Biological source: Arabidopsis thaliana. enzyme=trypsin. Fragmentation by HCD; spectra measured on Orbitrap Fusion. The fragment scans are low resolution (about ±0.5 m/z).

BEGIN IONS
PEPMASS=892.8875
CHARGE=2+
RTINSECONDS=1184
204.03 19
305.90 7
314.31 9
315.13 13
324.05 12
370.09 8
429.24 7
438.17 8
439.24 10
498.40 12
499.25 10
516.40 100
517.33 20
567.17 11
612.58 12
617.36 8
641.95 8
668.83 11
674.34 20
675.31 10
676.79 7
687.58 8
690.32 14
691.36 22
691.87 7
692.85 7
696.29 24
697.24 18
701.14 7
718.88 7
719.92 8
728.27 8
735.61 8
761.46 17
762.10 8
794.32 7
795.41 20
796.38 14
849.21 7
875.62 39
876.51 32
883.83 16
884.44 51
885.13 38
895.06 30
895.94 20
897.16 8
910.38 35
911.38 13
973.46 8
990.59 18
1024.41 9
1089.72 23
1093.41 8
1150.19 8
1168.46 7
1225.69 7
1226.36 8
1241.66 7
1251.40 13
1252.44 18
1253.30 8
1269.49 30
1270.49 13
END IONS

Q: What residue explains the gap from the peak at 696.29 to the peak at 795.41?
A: The two peaks differ by 99.12; this matches valine (V), residue mass 99.07.

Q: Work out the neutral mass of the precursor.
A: 1783.760 Da, which is the difference m/z − 1.00728 multiplied by 2.

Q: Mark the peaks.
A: {"204.03": "y_2", "314.31": "y_3-H2O", "324.05": "b_3", "429.24": "y_9-H2O^2", "438.17": "b_4", "498.40": "y_5-H2O", "516.40": "y_5", "517.33": "y_5+i", "567.17": "b_5", "617.36": "y_6", "674.34": "y_7", "675.31": "y_7+i", "696.29": "b_6", "761.46": "y_8", "795.41": "b_7", "875.62": "y_9", "883.83": "precursor-H2O^2", "910.38": "b_8", "911.38": "b_8+i", "973.46": "y_10-NH3", "990.59": "y_10", "1024.41": "b_9", "1089.72": "y_11", "1093.41": "b_10-H2O", "1168.46": "b_11", "1241.66": "a_12", "1252.44": "b_12-NH3", "1253.30": "b_12-NH3+i", "1269.49": "b_12", "1270.49": "b_12+i"}

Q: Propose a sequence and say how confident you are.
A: {"HGENEEVDNSGTPSQGK": 0.99}